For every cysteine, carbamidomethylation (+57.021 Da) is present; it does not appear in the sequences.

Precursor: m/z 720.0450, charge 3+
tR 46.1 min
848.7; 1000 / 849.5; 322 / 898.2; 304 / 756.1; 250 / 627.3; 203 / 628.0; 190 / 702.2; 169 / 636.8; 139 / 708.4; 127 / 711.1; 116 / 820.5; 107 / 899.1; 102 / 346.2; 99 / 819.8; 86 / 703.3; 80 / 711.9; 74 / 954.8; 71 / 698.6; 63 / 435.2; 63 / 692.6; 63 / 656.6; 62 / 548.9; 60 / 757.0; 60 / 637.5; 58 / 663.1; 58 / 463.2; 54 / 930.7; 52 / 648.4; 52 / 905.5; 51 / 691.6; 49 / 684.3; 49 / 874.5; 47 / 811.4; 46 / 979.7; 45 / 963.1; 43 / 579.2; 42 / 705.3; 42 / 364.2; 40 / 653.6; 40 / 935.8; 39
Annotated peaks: y(12)²⁺ = 627.3 | y(14)²⁺ +AW = 756.1 | y(15)²⁺ +Q = 819.8 | y(16)²⁺ +G = 848.7 | y(17)²⁺ +V = 898.2 | y(18)²⁺ +L = 954.8 | y(18)³⁺ = 636.8 | b(3) +YSL = 364.2 | b(4) +V = 463.2 | b(6) +GQ = 648.4 | b(8) +AW = 905.5 | b(3)-H2O = 346.2 | b(7)-NH3 = 702.2
Matches:
  YSLVGQAWPGPLADMAPTRK, fairly confident
Modifications: none
Calculated mass: 2157.1041 Da
Precursor mass error: +4.2 ppm
Intensity explained: 55%
Backbone bonds with an ion: 6 of 19
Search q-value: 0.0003
Precursor neutral mass: 2157.113 Da
Cleavage: one end was not made by the enzyme
Residues whose order the peaks leave open: Y1-S2, A7-W8, P9-K20

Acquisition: Experimental condition: run type: standard; material: synthetic tryptic peptide pool. Setup: Orbitrap Fusion ETD, CID. Fragment tolerance: 0.5 m/z. The peptides are synthetic standards.